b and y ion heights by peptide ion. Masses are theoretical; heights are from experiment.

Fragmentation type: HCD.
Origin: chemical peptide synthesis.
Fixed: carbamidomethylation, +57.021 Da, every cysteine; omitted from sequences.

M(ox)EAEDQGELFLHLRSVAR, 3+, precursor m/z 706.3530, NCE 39
175.119 90 y1
246.156 9 y2
277.085 70 b2
345.224 5 y3
348.122 49 b3
351.224 5 y6++
419.754 18 y7++
432.257 32 y4
476.296 15 y8++
477.165 3 b4
549.830 27 y9++
588.358 4 y5
592.192 2 b5
606.372 48 y10++
670.893 14 y11++
699.404 70 y12++
701.442 6 y6
763.434 100 y13++
820.947 42 y14++
838.501 5 y7
885.468 35 y15++
920.987 38 y16++
951.585 3 y8
985.508 9 y17++
1098.653 3 y9

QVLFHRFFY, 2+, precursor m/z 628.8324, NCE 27
182.081 9 y1
228.134 46 b2
329.150 11 y2
341.218 23 b3
385.193 13 y5++
391.227 2 b6++
458.727 20 y6++
464.761 10 b7++
476.218 2 y3
488.287 4 b4
515.269 41 y7++
538.295 35 b8++
564.803 14 y8++
625.346 5 b5
632.319 37 y4
769.378 67 y5
781.447 5 b6
916.446 72 y6
928.515 4 b7
1029.531 100 y7
1075.584 2 b8
1128.599 5 y8

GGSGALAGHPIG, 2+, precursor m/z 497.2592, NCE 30
115.050 5 b2
189.123 12 y2
202.082 13 b3
259.104 11 b4
286.176 67 y3
330.141 39 b5
332.692 11 y7++
423.235 9 y4
443.225 8 b6
459.743 7 b11++
480.257 39 y5
551.294 100 y6
664.378 87 y7
708.342 5 b9
735.415 24 y8
792.436 25 y9
879.468 5 y10

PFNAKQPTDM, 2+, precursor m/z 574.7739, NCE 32
150.058 38 y1
245.128 82 b2
265.085 47 y2
359.171 62 b3
366.133 15 y3
430.208 29 b4
463.186 100 y4
500.248 24 b9++
558.303 18 b5
591.244 28 y5
686.362 32 b6
719.339 29 y6
790.376 39 y7
904.419 77 y8
1051.488 38 y9

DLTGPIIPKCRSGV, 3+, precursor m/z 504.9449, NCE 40
118.086 2 y1
229.118 11 b2
353.687 2 y6++
402.213 17 y7++
418.241 3 y4
458.755 4 y8++
563.824 3 y10++
578.271 9 y5
592.334 3 y11++
642.858 2 y12++
706.366 6 y6
803.419 100 y7
916.503 14 y8
1029.587 3 y9

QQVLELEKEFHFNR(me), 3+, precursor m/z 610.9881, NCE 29
189.135 7 y1
257.124 17 b2
294.156 13 y4++
303.178 8 y2
356.193 4 b3
367.690 15 y5++
432.212 8 y6++
450.246 27 y3
496.259 32 y7++
560.780 23 y8++
587.305 33 y4
617.322 73 y9++
681.844 85 y10++
734.373 29 y5
738.386 100 y11++
787.920 77 y12++
851.949 7 y13++
863.416 27 y6
991.511 10 y7
1120.553 6 y8
1233.637 2 y9

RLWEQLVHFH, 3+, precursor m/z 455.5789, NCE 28
156.077 33 y1
220.606 16 y3++
228.640 6 b3++
270.140 17 y4++
270.192 24 b2
293.161 8 b4++
303.145 65 y2
326.682 9 y5++
357.190 8 b5++
440.204 70 y3
456.272 79 b3
539.273 70 y4
585.314 94 b4
652.357 40 y5
713.373 100 b5
826.457 36 b6
925.525 13 b7

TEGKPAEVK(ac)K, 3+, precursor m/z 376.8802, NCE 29
147.113 16 y1
231.098 14 b2
317.218 48 y2
357.213 66 y6++
416.287 19 y3
421.261 2 y7++
449.771 10 y8++
514.293 10 y9++
545.329 17 y4
616.366 21 y5
713.419 100 y6

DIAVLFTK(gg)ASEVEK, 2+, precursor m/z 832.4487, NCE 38
147.113 5 y1
229.118 78 b2
276.155 8 y2
300.155 100 b3
375.224 6 y3
399.224 25 b4
503.264 3 y8++
504.266 5 y4
512.308 3 b5
576.798 2 y9++
591.298 19 y5
662.336 21 y6
904.473 11 y7
1005.521 18 y8
1152.589 20 y9
1265.674 14 y10
1364.742 2 y11
1435.779 2 y12